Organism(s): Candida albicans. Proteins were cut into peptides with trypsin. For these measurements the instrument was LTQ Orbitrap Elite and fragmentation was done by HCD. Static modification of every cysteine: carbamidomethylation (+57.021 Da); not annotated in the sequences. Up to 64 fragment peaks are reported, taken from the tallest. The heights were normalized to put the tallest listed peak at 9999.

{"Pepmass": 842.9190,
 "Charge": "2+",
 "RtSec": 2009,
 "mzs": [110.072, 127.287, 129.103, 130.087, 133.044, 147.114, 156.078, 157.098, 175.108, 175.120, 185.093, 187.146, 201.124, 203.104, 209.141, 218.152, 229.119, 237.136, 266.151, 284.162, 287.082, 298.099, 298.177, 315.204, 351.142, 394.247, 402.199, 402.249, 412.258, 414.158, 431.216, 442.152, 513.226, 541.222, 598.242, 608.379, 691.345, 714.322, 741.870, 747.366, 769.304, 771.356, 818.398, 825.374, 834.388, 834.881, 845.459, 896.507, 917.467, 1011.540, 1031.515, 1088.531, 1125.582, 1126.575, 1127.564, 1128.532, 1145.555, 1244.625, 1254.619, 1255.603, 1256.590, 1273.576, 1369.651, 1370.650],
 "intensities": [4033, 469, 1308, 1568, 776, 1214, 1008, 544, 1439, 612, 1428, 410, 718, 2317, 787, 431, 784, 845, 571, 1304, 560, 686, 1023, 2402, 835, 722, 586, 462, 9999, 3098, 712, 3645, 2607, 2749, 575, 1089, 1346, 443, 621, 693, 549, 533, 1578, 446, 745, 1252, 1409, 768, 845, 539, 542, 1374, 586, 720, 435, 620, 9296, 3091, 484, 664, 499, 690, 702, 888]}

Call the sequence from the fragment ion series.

With a charge of 2+, the precursor at m/z 842.9190 amounts to 1683.823 Da as a neutral molecule.

For the y series, read from the C-terminus and start from water plus a proton (19.018):
y1 147.114: +128.096 = K
y2 218.152: +71.038 = A
y3 315.204: +97.052 = P
y4 412.258: +97.054 = P
y6 608.379: +196.121 = a gap that fits P + V (order open)
y8 896.507: +288.128 = a gap that fits C(+57.02) + K (order open)
y9 1011.540: +115.033 = D
y10 1125.582: +114.042 = N
y11 1254.619: +129.037 = E
y12 1369.651: +115.032 = D
Mass difference, last y ion to MH+: 315.18 = residues left unassigned

Reading from the N-terminal end, the b series starts at a proton (1.007):
b2 203.104: +202.097 = a gap that fits A + M, or T + T (order open)
b4 431.216: +228.112 = a gap that fits D + L/I, or E + V, or M + P (order open)
b? 1273.576: +842.360 = residues left unassigned

b 203.104 plus y 1369.651 differs from the neutral mass plus two protons by 113.08 = L/I

Result: [202.097]LDEND[288.128][196.121]PPAK, incomplete where a mass is shown. Read L as L or I.

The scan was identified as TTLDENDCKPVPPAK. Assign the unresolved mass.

202.097 Da is TT, whose residues add up to 202.095.
288.128 Da is C[Carbamidomethyl]K, whose residues add up to 288.126.
196.121 Da is PV, whose residues add up to 196.121.
The peptide's calculated mass is 1683.814 Da.

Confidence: 99%
Assigned peaks: [(147.114, "y1"), (218.152, "y2"), (315.204, "y3"), (412.258, "y4"), (608.379, "y6"), (896.507, "y8"), (1011.540, "y9"), (1125.582, "y10"), (1254.619, "y11"), (1369.651, "y12"), (741.870, "y13++"), (203.104, "b2"), (431.216, "b4"), (1273.576, "b11"), (129.103, "y1-H2O"), (130.087, "y1-NH3"), (201.124, "y2-NH3"), (394.247, "y4-H2O"), (185.093, "b2-H2O"), (298.177, "b3-H2O"), (175.108, "a2"), (266.151, "int. PPA"), (133.044, "C(cam) immonium"), (1370.650, "y12 iso1")]
Another precursor seems to contribute: GSCHVGGNVACNAGGLR, charge 2, m/z 843.39; its peaks: y1 175.120, y4 402.249, b4 442.152, b5 541.222, b6 598.242, y7 747.366, b8 769.304, y8 818.398, y9 917.467, y10 1031.515, y11 1088.531, y12 1145.555, y13 1244.625